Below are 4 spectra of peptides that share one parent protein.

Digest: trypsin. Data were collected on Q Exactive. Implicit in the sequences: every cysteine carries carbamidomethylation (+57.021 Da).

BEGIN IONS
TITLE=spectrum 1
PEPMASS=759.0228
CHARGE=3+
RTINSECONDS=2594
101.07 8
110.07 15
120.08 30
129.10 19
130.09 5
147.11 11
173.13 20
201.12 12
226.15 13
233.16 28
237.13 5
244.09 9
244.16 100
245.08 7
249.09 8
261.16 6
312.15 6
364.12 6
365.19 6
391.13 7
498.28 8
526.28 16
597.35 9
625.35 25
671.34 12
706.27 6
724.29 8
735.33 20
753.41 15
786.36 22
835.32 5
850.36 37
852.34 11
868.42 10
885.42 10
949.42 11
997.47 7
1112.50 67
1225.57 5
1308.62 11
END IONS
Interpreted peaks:
* 244.16 = y2
* 1112.50 = b9
* 850.36 = y8
* 120.08 = imm. F
* 233.16 = a2
* 625.35 = b5
* 786.36 = y8-CH4SO
* 173.13 = int. TV-CO
* 735.33 = y7
* 129.10 = y1-H2O
* 526.28 = b4
* 110.07 = imm. H
* 753.41 = b6
* 226.15 = y2-H2O
* 671.34 = y7-CH4SO
* 201.12 = int. TV
* 1308.62 = b11-H2O
* 147.11 = y1
* 949.42 = y9
* 868.42 = b7
* 885.42 = y9-CH4SO
* 244.09 = int. QD
* 597.35 = a5
* 498.28 = a4
* 101.07 = imm. Q
* 391.13 = int. DGAM(ox)
* 997.47 = b8
* 245.08 = int. DE
* 365.19 = int. QHV
* 261.16 = b2
* 364.12 = int. M(ox)TD
* 237.13 = int. HV
* 1225.57 = b10
* 130.09 = y1-NH3
Interpretation: FIQHVQDEDLTVDGAM(ox)TDPK - confident, 99%

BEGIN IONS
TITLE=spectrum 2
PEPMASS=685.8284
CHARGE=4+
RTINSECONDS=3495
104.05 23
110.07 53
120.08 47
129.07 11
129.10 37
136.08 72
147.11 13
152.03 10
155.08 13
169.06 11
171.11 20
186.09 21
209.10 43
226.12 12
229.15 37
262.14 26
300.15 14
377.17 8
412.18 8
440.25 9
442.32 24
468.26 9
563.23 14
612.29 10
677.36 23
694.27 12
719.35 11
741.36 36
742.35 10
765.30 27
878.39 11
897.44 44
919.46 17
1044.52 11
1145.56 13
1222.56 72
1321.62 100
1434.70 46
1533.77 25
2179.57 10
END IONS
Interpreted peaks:
* 1321.62 = b12
* 1222.56 = b11
* 110.07 = imm. H
* 120.08 = imm. F
* 1434.70 = b13
* 209.10 = b2
* 129.10 = y1-H2O
* 765.30 = y7
* 262.14 = y2
* 1533.77 = b14
* 104.05 = imm. M
* 563.23 = y5
* 147.11 = y1
* 694.27 = y6
* 878.39 = y8
* 377.17 = y3
Interpretation: AHQTGFINSHEVIVMPTIAMGEDDK - confident, 99%

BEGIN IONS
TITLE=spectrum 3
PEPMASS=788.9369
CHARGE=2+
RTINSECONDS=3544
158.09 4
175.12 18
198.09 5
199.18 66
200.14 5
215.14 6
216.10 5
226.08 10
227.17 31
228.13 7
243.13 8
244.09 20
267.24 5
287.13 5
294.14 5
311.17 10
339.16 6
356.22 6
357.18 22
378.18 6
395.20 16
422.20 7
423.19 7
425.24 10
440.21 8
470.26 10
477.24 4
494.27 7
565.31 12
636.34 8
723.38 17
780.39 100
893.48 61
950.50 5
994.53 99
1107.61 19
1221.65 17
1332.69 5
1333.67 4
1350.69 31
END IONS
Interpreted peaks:
* 780.39 = y8
* 994.53 = y10
* 199.18 = a2
* 893.48 = y9
* 1350.69 = y13
* 227.17 = b2
* 357.18 = int. IEN
* 244.09 = int. EN
* 1107.61 = y11
* 175.12 = y1
* 1221.65 = y12
* 723.38 = y7
* 395.20 = y3
* 565.31 = y5
* 226.08 = int. EN-H2O
* 470.26 = b4
* 636.34 = y6
* 243.13 = int. IE
* 494.27 = y4
* 228.13 = int. NL
* 356.22 = b3
* 339.16 = int. IEN-H2O
* 215.14 = int. LT
* 378.18 = y3-NH3
* 200.14 = int. NL-CO
* 216.10 = int. GSA
* 287.13 = int. GSAA
* 1332.69 = y13-H2O
* 198.09 = int. GSA-H2O
* 477.24 = y4-NH3
* 158.09 = y1-NH3
* 1333.67 = y13-NH3
Interpretation: LIENLTLGSAAVGYR - confident, 99%

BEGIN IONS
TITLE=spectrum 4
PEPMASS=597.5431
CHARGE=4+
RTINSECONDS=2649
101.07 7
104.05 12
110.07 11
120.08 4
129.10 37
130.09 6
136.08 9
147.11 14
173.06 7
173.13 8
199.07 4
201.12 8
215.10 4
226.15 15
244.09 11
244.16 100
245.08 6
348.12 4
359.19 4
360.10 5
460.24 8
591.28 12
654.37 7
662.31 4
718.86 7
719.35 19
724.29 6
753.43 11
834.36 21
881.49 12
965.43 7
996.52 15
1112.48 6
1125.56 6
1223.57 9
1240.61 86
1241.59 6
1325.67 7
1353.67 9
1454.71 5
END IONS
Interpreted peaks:
* 244.16 = y2
* 1240.61 = b10
* 129.10 = y1-H2O
* 834.36 = y8
* 719.35 = y7
* 996.52 = b8
* 226.15 = y2-H2O
* 147.11 = y1
* 104.05 = imm. M
* 881.49 = b7
* 591.28 = y5
* 753.43 = b6
* 110.07 = imm. H
* 244.09 = int. QD
* 1353.67 = b11
* 1223.57 = b10-NH3
* 201.12 = int. TV
* 173.13 = int. TV-CO
* 460.24 = y4
* 718.86 = b12-H2O++
* 101.07 = imm. Q
* 173.06 = int. DG
* 654.37 = b5
* 245.08 = int. DE
* 1125.56 = b9
* 130.09 = y1-NH3
* 360.10 = int. DED
* 1454.71 = b12
* 359.19 = y3
* 120.08 = imm. F
* 662.31 = y6
* 215.10 = int. VD
* 348.12 = int. MTD
Interpretation: KFIQHVQDEDLTVDGAMTDPK - confident, 99%

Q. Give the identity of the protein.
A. 4-hydroxybutyryl-CoA dehydratase/vinylacetyl-CoA-Delta-isomerase (HMPREF9195_01869, A0AA87NQI7, Treponema medium).

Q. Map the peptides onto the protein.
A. KFIQHVQDEDLTVDGAMTDPK (134-154), FIQHVQDEDLTVDGAMTDPK (135-154), AHQTGFINSHEVIVMPTIAMGEDDK (188-212), LIENLTLGSAAVGYR (431-445).

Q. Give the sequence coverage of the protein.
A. 13%, that is 61 of 483 residues.